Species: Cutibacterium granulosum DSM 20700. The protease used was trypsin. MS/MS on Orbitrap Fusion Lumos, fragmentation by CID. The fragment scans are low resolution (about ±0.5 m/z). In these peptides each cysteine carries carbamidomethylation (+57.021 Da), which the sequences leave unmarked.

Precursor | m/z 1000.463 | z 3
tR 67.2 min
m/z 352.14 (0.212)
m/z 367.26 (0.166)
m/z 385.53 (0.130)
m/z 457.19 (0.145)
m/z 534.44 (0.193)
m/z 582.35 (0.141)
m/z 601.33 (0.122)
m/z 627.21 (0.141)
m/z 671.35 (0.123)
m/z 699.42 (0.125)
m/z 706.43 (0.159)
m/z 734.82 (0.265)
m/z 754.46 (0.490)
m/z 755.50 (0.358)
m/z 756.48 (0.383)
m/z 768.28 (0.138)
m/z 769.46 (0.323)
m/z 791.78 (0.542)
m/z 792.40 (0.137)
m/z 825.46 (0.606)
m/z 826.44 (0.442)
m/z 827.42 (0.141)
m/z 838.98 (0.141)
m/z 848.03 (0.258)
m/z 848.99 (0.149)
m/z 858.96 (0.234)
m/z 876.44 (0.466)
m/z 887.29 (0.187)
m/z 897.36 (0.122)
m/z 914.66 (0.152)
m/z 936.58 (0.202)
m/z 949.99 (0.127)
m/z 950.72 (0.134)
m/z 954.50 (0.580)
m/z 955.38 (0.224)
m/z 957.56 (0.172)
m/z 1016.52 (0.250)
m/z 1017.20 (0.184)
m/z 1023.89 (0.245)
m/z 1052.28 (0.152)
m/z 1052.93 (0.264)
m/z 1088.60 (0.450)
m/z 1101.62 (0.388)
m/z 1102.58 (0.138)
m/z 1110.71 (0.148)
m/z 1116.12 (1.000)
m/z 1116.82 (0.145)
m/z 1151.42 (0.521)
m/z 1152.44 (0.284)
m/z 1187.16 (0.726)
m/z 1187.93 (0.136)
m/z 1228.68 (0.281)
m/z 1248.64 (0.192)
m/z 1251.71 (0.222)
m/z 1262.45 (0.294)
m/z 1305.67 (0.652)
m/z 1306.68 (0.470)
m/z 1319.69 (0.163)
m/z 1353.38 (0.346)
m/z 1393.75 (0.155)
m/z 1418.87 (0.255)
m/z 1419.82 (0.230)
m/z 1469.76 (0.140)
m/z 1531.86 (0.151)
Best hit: ITFDTSDDEHHGILLGFFEGGEASGYGK [99%]
Modifications: none; Elemental formula: C134H191N33O46; Monoisotopic mass: 2998.3621 Da; Bond coverage: 13 of 27; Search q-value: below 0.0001; From protein: Amine oxidase (H641_05123, U1FBD3); Residues: 322-349; Taxon: Cutibacterium granulosum
Ions assigned:
y13: 1305.67
y9: 825.46
y10: 954.50
b14^2: 791.78
y13 iso1: 1306.68
b16^2: 876.44
y11: 1101.62
y24^2: 1262.45
b13^2 or y21-H2O^3: 734.82
b15^2: 848.03
b18^2: 1023.89
y10 iso1: 955.38
y10-H2O: 936.58
y12: 1248.64
y3: 367.26
y25^2: 1319.69
y15: 1531.86
y21^2: 1110.71
b20^2: 1116.82
b15-H2O^2: 838.98
y6: 582.35
y11 iso1: 1102.58
b17^2: 949.99